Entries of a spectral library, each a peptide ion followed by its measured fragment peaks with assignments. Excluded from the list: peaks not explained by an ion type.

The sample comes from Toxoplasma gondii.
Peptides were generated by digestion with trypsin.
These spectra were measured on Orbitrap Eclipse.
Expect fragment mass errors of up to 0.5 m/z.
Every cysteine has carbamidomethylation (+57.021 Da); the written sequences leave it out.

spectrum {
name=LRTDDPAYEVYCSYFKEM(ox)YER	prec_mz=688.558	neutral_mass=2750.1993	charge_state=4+
       m/z      int % assignment
    136.12         91 Y immonium
    466.84         25     b(8)^2
    531.34         24 b(9)^2 or y(11)^3
    601.36         99       b(5)
    602.38         33   b(5) M+1
    635.01         22     y(9)^2
    684.12         21 parent-H2O^4
    715.11         49    y(10)^2
    741.36         18       a(7)
    743.53         21       y(5)
    769.40        100       b(7)
    770.42         37   b(7) M+1
    796.57         76    y(11)^2
    845.81         29    y(12)^2
    871.47         18       y(6)
    910.37         23    y(13)^2
    932.50         25       b(8)
   1061.64         43       b(9)
}
Probability correct: 99%

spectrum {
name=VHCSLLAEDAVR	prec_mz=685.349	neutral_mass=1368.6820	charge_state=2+
       m/z      int % assignment
    110.14         19 H immonium
    175.16         17       y(1)
    209.21         16       a(2)
    237.16         81       b(2)
    345.22         17       y(3)
    397.26         21       b(3)
    589.39         11       y(5)
    597.34         12       b(5)
    636.12         86    y(11)^2
    660.45         23       y(6)
    676.60         21 parent-H2O^2
    773.52         23       y(7)
    774.47         10   y(7) M+1
    886.60         14       y(8)
    973.64         37       y(9)
    974.61         19   y(9) M+1
   1133.71        100      y(10)
   1134.68         60  y(10) M+1
}
Probability correct: 99%

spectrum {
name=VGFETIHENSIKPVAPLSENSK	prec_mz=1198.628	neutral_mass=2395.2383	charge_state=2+
       m/z      int % assignment
    348.20         17       y(3)
    564.37         35       y(5)
    629.38         15   b(6)-H2O
    756.47         17 y(7)-H2O or a(7)
    757.52         21   y(7)-NH3
    774.48        100       y(7)
    775.49         37   y(7) M+1
    784.52         24       b(7)
    845.57         43       y(8)
    846.52         15   y(8) M+1
    875.69         30    y(16)^2
    913.62         30       b(8)
    914.64         20   b(8) M+1
   1027.56         20       b(9)
   1041.66         79      y(10)
   1042.71         43  y(10) M+1
   1114.66         16      b(10)
   1169.81         23      y(11)
   1170.77         19  y(11) M+1
   1190.05         52 parent-H2O^2
   1209.78         25  b(11)-H2O
   1210.80         20 b(11)-H2O M+1
   1227.73         17      b(11)
   1355.89         31      b(12)
   1356.91         15  b(12) M+1
   1612.98         17      y(15)
   1623.06         22      b(15)
   1624.18         18  b(15) M+1
}
Probability correct: 99%

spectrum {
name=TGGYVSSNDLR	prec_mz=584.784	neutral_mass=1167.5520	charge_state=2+
       m/z      int % assignment
     86.07         17 L/I immonium
    136.06         38 Y immonium
    157.19         14   y(1)-H2O
    159.08         20       b(2)
    175.14         19       y(1)
    216.17         26       b(3)
    288.28         36       y(2)
    351.17         38       a(4)
    379.18         19       b(4)
    576.11         14 parent-H2O^2
    604.26         17       y(5)
    691.42        100       y(6)
    692.42         30   y(6) M+1
    790.54         60       y(7)
    791.55         26   y(7) M+1
    953.56         14       y(8)
   1010.62         16       y(9)
}
Probability correct: 99%

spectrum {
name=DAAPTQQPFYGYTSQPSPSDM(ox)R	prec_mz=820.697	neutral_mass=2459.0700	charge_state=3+
       m/z      int % assignment
    136.10         26 Y immonium
    159.07         11       a(2)
    187.03         25       b(2)
    258.10         19       b(3)
    311.35         11     y(5)^2
    322.20         21       y(2)
    327.19         12       a(4)
    403.29         15     y(7)^2
    621.35         23       y(5)
    622.34          7   y(5) M+1
    708.36          8       y(6)
    712.38         21       b(7)
    713.45          8   b(7) M+1
    805.45        100       y(7)
    806.44         52   y(7) M+1
    933.56          8       y(8)
    956.56         13       b(9)
   1020.59          7       y(9)
}
Probability correct: 99%